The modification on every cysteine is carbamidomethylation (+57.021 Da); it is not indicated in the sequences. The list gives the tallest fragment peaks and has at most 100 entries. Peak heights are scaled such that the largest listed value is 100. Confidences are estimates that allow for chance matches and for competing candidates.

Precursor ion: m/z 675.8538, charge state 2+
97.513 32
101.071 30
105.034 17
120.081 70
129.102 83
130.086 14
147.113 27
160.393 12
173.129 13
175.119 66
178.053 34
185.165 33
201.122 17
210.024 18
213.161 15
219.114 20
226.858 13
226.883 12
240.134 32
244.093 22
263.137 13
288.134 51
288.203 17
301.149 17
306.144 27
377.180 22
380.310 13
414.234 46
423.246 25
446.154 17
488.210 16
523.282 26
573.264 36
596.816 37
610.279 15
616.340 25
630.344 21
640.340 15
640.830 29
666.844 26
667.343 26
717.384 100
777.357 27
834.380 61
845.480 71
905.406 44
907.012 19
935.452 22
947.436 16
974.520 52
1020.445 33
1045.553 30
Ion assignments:
y(1)+ 175.119
y(5)+ 616.340
y(6)+ 717.384
y(7)+ 845.480
y(7)++ 423.246
y(8)+ 974.520
y(9)+ 1045.553
y(9)++ 523.282
y(10)++ 596.816
y(11)++ 640.340
b(3)+ 306.144
b(4)+ 377.180
y(7)-H2O++ 414.234
b(3)-H2O+ 288.134
b(5)-H2O+ 488.210
precursor-H2O++ 666.844
precursor-NH3++ 667.343
internal TAQ 301.149
Imm-Q 101.071
Imm-F 120.081
Peptide: ASFAEKTAQLER
Probability: 0.99
Elemental formula: C58H95N17O20
Monoisotopic mass: 1349.6939 Da
Error: -0.7 ppm
Share of listed intensity explained: 49%
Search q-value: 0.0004
Stretches of unproven order: A8-E11

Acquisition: The study's record names Homo sapiens and Mus musculus. Digestion: trypsin. What were the spectra measured on? Q Exactive.